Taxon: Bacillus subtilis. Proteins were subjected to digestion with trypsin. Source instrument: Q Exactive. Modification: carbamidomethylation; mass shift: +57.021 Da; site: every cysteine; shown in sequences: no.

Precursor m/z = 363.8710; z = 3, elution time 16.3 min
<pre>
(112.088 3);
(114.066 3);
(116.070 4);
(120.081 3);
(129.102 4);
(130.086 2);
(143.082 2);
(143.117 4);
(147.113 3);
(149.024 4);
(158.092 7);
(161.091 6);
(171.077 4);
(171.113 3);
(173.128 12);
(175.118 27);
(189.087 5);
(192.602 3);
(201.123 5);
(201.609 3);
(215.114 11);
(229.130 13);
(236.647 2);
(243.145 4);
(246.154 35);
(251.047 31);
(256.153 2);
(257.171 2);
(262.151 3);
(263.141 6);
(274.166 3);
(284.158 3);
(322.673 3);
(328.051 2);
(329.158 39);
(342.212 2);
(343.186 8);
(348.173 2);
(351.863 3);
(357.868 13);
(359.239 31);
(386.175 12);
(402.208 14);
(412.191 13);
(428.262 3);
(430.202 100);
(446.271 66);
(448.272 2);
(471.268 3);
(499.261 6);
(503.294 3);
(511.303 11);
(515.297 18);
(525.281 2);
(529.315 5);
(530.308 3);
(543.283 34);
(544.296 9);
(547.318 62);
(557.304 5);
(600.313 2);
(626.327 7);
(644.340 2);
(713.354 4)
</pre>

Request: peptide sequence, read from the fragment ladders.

The precursor ion at m/z 363.8710 carries charge 3+, so its neutral mass is 1088.591 Da.

In the y series, reading runs from the C-terminus and begins at water plus a proton (19.018):
y1 175.118: +156.100 = R
y2 246.154: +71.036 = A
y3 359.239: +113.085 = L/I
y4 446.271: +87.032 = S
y5 547.318: +101.047 = T
Beyond the last y ion, up to the whole peptide (MH+): 542.28 = unidentified residues

From the N-terminus, the b series, with one proton (1.007) as its origin:
b(n) 329.158: +328.151 = unidentified residues
b(n) 430.202: +101.044 = T
b(n) 543.283: +113.081 = L/I
b(n) 644.340: +101.057 = T

Result: {328.151}TLTSLAR, incomplete where a mass is shown. I and L are not distinguished.

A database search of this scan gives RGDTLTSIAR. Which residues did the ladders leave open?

- RGD: calculated 328.150, observed 328.151
Total: 1088.594 Da calculated, 1088.591 Da from the precursor.

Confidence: very high, 99%
Fragment matches:
112.088: R-17 immonium
158.092: y1-17
161.091: int(TS-28)
171.077: int(TS-18)
173.128: int(SI-28)
175.118: y1
189.087: int(TS)
201.123: int(SI)
229.130: y2-17
246.154: y2
263.141: b5-18^2
274.166: y5^2
322.673: b6^2
329.158: b3
342.212: y3-17
357.868: prec-18^3
359.239: y3
402.208: a4
412.191: b4-18
428.262: y4-18
430.202: b4
446.271: y4
525.281: b5-18
529.315: y5-18
543.283: b5
547.318: y5
626.327: b6-18
644.340: b6
713.354: b7-18